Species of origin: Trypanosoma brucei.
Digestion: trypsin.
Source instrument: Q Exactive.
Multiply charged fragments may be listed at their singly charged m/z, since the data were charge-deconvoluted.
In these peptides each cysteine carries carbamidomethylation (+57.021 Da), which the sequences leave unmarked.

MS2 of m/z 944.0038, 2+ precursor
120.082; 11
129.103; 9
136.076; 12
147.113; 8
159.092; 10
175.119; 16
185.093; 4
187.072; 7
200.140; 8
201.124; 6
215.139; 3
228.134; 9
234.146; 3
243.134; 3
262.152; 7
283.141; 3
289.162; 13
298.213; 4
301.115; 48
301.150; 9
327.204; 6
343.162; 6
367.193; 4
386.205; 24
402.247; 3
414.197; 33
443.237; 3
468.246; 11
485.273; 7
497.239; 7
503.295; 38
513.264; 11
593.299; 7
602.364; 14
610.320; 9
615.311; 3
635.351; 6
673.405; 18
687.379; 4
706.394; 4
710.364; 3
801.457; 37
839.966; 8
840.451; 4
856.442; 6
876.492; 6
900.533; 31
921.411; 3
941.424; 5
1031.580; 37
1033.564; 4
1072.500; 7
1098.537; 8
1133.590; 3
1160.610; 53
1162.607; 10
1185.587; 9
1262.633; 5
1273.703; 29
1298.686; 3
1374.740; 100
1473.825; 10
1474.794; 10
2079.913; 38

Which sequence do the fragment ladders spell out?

The 2+ precursor at m/z 944.0038 corresponds to a neutral mass of 1885.993 Da.

Reading the y ions from the C-terminus, with water plus a proton (19.018) as the start:
y1 175.119: +156.101 = R
y2 289.162: +114.043 = N
y3 402.247: +113.085 = L/I
y4 503.295: +101.048 = T
y5 602.364: +99.069 = V
y6 673.405: +71.041 = A
y7 801.457: +128.052 = Q
y8 900.533: +99.076 = V
y9 1031.580: +131.047 = M
y10 1160.610: +129.030 = E
y11 1273.703: +113.093 = L/I
y12 1374.740: +101.037 = T
y13 1473.825: +99.085 = V
What remains between the final y ion and the whole peptide (MH+)? 413.18 = residues left unassigned

With a proton (1.007) as the starting point, the b ladder from the N-terminus reads:
b ion 187.072: +186.065 = possibly W, or A + D, or E + G (order not shown)
b ion 301.115: +114.043 = N
b ion 414.197: +113.082 = L/I
b ion 513.264: +99.067 = V
b ion 856.442: +343.178 = residues left unassigned

Sequence with mass gaps: [186.065]NLVTLEMVQAVTLNR. Any L could be I.

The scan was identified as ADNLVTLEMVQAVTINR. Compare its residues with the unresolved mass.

186.065: AD, 186.064 by calculation
Its calculated mass is 1885.993 Da, and the precursor gives 1885.993.

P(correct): 99%
Peaks accounted for: 175.119 = y1; 187.072 = b2; 200.140 = internal NL-CO; 201.124 = internal VT; 215.139 = internal TL; 228.134 = internal NL; 243.134 = internal LE; 289.162 = y2; 301.115 = b3; 327.204 = internal NLV; 343.162 = internal DNL; 386.205 = a4; 402.247 = y3; 414.197 = b4; 485.273 = a5; 503.295 = y4; 513.264 = b5; 602.364 = y5; 673.405 = y6; 710.364 = b7-NH3; 801.457 = y7; 856.442 = b8; 900.533 = y8; 1031.580 = y9; 1160.610 = y10; 1273.703 = y11; 1374.740 = y12; 1473.825 = y13